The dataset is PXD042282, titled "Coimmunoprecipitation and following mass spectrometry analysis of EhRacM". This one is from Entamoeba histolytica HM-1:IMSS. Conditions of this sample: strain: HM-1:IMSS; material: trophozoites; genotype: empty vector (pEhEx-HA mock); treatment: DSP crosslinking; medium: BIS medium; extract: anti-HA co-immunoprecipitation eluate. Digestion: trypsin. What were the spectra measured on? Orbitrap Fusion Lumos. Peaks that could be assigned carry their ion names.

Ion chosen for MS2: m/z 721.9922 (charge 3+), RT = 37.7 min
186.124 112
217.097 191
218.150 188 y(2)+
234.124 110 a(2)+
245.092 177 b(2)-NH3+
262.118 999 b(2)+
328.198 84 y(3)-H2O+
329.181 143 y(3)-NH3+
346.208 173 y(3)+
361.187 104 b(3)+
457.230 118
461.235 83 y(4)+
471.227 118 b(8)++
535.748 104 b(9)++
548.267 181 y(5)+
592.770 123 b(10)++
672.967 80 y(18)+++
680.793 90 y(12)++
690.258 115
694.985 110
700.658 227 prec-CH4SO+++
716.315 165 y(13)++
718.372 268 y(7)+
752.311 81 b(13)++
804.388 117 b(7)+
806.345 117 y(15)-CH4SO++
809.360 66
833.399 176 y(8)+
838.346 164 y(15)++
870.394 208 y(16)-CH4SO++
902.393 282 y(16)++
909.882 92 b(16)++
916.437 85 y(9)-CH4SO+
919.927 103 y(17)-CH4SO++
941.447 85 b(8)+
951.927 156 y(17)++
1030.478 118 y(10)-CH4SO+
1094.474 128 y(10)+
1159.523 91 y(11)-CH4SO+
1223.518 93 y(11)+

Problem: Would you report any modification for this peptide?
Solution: Yes. To be listed: oxidation on M11.

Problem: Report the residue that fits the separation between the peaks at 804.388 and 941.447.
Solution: The gap amounts to 137.059; the matching residue is histidine (H) at residue mass 137.059.

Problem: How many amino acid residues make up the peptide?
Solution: 19 residues in total.

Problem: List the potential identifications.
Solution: FNVKDEAHENM[+15.9949]DGLSDQAK, very high